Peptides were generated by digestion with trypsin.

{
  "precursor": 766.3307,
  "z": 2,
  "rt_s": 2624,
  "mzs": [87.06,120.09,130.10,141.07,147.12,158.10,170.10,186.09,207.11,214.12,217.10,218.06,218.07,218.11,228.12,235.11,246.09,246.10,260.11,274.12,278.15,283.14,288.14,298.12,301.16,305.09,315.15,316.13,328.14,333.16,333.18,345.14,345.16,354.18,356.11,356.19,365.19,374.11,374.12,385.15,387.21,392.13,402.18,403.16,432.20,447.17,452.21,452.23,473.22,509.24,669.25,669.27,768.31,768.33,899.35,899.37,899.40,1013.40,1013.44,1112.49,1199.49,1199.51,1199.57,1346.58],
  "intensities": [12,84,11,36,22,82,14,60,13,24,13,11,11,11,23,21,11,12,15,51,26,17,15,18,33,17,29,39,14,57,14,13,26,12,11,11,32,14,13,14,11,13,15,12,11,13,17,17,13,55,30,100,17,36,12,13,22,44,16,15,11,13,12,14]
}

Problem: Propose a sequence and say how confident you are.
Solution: NAFSVNMVC(cam)GSSMK
Confidence: 0.99

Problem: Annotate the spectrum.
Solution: 669.27: y6; 158.10: a2; 186.09: b2; 333.16: b3; 509.24: y5; 1013.40: y9; 316.13: b3-NH3; 768.33: y7; 365.19: y3; 315.15: b3-H2O; 345.16: int(VNM); 278.15: y2; 214.12: int(VN); 147.12: y1; 235.11: int(FS); 452.23: y4; 305.09: int(C(cam)GS); 402.18: b4-H2O; 1112.49: y10; 260.11: int(VC(cam)); 1346.58: y12; 392.13: int(C(cam)GSS); 899.37: y8; 1199.51: y11; 217.10: int(FS-H2O); 207.11: int(FS-CO); 403.16: b4-NH3; 218.06: int(C(cam)G)

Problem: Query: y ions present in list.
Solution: y1, y2, y3, y4, y5, y6, y7, y8, y9, y10, y11 and y12.

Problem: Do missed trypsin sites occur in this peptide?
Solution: None.

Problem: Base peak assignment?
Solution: For m/z 669.27, the assignment is y6: the last 6 residues (CGSSMK), charge 1+.

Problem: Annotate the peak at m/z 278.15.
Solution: The annotation at m/z 278.15 is y2, which stands for the last 2 residues (MK), charge 1+.